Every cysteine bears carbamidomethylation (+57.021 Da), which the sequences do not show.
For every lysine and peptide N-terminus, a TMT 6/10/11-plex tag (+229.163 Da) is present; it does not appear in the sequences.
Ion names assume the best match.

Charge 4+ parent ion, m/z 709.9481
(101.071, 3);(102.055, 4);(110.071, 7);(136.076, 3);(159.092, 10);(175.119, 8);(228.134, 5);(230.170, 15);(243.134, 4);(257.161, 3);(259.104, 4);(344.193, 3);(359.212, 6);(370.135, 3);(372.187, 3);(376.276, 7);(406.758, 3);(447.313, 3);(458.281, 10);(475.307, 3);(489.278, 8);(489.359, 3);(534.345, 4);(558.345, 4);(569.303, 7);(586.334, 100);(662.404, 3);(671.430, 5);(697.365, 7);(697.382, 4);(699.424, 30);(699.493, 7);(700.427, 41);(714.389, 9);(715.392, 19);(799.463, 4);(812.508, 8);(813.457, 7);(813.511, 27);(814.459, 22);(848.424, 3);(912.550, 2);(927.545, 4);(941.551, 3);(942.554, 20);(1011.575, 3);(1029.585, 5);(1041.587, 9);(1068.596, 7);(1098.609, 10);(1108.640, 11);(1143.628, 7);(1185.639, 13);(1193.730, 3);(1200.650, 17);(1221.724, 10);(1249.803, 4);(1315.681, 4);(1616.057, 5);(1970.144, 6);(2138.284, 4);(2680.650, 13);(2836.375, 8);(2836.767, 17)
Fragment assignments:
700.427: b9-H2O++
2836.767: p
230.170: intact tag
1108.640: b6
1221.724: b7
376.276: y1
699.493: y4
1616.057: y10
2138.284: b13
102.055: E immonium
1193.730: a7
489.359: y2
136.076: Y immonium
Best match: GSTFKEIPVTVYKPIIK - fairly high, 90%
Molecular formula: C124[13C]16H230N24[15N]4O32
Precursor mass error: -0.6 ppm
Bonds covered: 5 of 16
Measured neutral mass: 2835.763 Da

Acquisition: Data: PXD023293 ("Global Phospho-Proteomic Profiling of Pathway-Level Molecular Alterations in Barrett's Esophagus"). This one is from Homo sapiens. Sample details: material: esophageal biopsy; multiplexed: Barrett's esophagus, paired adjacent normal and non-Barrett's control biopsies. The proteins had been digested by trypsin. Acquisition instrument: Q Exactive HF-X. Where isotope peaks gave a fragment's charge, it was converted to its singly charged m/z.